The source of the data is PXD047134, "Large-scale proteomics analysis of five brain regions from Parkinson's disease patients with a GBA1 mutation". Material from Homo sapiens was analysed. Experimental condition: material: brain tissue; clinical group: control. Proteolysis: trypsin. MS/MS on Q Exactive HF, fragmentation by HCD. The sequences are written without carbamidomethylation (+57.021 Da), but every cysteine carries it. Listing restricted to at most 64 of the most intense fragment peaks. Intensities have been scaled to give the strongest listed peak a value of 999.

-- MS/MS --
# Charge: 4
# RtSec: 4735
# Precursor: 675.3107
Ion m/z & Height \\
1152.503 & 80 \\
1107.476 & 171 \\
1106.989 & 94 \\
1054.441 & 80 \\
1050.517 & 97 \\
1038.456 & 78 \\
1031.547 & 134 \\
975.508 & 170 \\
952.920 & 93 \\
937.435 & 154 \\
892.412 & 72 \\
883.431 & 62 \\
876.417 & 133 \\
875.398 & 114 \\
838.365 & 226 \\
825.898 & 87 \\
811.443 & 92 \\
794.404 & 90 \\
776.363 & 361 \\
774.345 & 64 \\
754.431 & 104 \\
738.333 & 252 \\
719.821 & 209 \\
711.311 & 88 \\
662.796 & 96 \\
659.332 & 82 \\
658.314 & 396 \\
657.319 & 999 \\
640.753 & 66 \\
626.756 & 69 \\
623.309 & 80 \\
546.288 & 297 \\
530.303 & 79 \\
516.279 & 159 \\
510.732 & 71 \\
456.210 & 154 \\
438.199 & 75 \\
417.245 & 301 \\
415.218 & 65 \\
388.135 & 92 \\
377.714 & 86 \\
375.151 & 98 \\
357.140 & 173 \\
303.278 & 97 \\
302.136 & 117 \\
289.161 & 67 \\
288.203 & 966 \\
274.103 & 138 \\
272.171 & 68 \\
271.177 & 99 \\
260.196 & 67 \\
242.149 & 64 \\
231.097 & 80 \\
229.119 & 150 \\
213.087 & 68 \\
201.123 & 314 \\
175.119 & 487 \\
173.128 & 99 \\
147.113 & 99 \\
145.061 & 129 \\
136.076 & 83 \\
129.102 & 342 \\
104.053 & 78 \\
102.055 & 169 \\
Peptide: VEEKPPNPMEGMTEEQKEHEAMK (prob. 60%)
Neutral mass: 2697.214 Da
Labelled peaks:
  102.06 immonium E
  104.05 immonium M
  129.10 y1-18
  147.11 y1
  201.12 a2
  229.12 b2
  738.33 y19^3+
  774.35 y13^2+
  794.40 b7
  952.92 y16^2+
  1106.99 y19^2+